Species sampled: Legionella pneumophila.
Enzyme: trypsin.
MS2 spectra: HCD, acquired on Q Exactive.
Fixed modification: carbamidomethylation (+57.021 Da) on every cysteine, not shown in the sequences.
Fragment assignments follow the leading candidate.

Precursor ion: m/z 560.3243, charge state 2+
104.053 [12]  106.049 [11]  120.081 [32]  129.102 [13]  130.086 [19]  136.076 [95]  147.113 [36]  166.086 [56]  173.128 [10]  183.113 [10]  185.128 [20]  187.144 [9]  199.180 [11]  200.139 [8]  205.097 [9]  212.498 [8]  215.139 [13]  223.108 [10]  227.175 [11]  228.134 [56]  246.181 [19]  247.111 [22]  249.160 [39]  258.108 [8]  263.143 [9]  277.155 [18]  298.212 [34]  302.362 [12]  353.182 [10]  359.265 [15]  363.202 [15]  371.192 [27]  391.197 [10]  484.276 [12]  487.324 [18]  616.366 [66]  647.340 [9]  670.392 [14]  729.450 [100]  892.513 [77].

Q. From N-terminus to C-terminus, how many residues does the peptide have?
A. Peptide length = 10 residues.

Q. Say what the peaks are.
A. y1-H2O at 129.102, y1-NH3 at 130.086, immonium Y at 136.076, y1 at 147.113, a3 at 200.139, b3 at 228.134, y2 at 246.181, LY-CO internal at 249.160, EQ internal at 258.108, LY internal at 277.155, LEQ-H2O internal at 353.182, y3 at 359.265, a4 at 363.202, LEQ internal at 371.192, b4 at 391.197, LEQL internal at 484.276, y4 at 487.324, y5 at 616.366, y6 at 729.450, y7 at 892.513

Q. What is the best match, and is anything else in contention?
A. GGLYLEQLVK (very high, 99%)